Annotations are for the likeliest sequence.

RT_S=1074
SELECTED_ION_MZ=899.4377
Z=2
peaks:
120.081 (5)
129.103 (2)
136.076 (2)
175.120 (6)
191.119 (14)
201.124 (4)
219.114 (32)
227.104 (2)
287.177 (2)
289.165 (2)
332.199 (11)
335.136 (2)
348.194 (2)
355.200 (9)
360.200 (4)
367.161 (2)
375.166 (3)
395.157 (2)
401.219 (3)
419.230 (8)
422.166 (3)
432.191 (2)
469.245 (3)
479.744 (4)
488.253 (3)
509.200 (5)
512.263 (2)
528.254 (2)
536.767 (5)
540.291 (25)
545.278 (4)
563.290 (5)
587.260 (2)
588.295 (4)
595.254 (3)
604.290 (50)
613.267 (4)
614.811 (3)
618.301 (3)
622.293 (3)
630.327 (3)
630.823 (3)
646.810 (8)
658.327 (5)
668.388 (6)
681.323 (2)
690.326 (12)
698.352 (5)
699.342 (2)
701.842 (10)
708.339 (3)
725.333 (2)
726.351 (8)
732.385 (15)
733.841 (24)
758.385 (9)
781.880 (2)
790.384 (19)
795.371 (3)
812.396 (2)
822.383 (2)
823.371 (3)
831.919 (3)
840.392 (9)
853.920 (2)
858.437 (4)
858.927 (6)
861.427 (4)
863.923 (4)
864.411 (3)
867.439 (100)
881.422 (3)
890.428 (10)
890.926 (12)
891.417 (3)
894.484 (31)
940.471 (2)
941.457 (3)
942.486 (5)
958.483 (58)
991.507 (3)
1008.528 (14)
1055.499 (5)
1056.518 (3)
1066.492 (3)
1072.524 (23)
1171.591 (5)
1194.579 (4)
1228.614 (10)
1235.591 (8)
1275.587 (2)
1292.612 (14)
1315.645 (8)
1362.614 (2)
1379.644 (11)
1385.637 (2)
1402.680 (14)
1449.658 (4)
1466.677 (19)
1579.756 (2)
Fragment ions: 175.120 = y1+; 289.165 = y2+; 360.200 = y3+; 604.290 = y5+; 732.385 = y6+; 861.427 = y7+; 958.483 = y8+; 479.744 = y8++; 1072.524 = y9+; 536.767 = y9++; 1235.591 = y10+; 618.301 = y10++; 1292.612 = y11+; 646.810 = y11++; 1379.644 = y12+; 690.326 = y12++; 1466.677 = y13+; 733.841 = y13++; 1579.756 = y14+; 790.384 = y14++; 863.923 = y15++; 219.114 = b2+; 332.199 = b3+; 419.230 = b4+; 563.290 = b6+; 726.351 = b7+; 840.392 = b8+; 1066.492 = b10+; 1194.579 = b11+; 540.291 = y5-CH4SO+; 587.260 = y5-NH3+; 668.388 = y6-CH4SO+; 894.484 = y8-CH4SO+; 940.471 = y8-H2O+; 941.457 = y8-NH3+; 1008.528 = y9-CH4SO+; 1055.499 = y9-NH3+; 528.254 = y9-NH3++; 1171.591 = y10-CH4SO+; 1228.614 = y11-CH4SO+; 1275.587 = y11-NH3+; 614.811 = y11-CH4SO++; 1315.645 = y12-CH4SO+; 1362.614 = y12-NH3+; 658.327 = y12-CH4SO++; 681.323 = y12-H2O++; 1402.680 = y13-CH4SO+; 1449.658 = y13-NH3+; 701.842 = y13-CH4SO++; 725.333 = y13-NH3++; 758.385 = y14-CH4SO++; 831.919 = y15-CH4SO++; 401.219 = b4-H2O+; 488.253 = b5-H2O+; 545.278 = b6-H2O+; 708.339 = b7-H2O+; 822.383 = b8-H2O+; 823.371 = b8-NH3+; 191.119 = a2+; 698.352 = a7+; 812.396 = a8+; 867.439 = precursor-CH4SO++; 890.428 = precursor-H2O++; 890.926 = precursor-NH3++; 201.124 = internal-IS; 227.104 = internal-PE; 335.136 = internal-GYN; 348.194 = internal-FIS; 355.200 = internal-PEK; 375.166 = internal-YNP; 395.157 = internal-SSGY; 422.166 = internal-SGYN; 432.191 = internal-GYNP; 469.245 = internal-NPEK; 120.081 = imm F; 136.076 = imm Y
Best hit: AFISSGYNPEKPM[+15.9949]ANR [very high]
Calculated monoisotopic mass: 1796.8516 Da; Matched intensity: 91%; Source protein: Sulfite reductase, dissimilatory-type subunit beta (dsvB, P45575); Location: 2-17; Organism: Nitratidesulfovibrio vulgaris; Measured neutral mass: 1796.861 Da

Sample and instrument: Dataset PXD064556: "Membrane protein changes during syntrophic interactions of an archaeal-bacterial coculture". Species in the dataset: Nitratidesulfovibrio vulgaris str. Hildenborough and Methanococcus maripaludis S2. Experimental condition: material: whole cells; medium: CCMA medium, anaerobic, 37 °C; time: stationary phase. Peptides were generated by digestion with trypsin. Peptides were fragmented with HCD and the spectra were recorded on Orbitrap Exploris 480.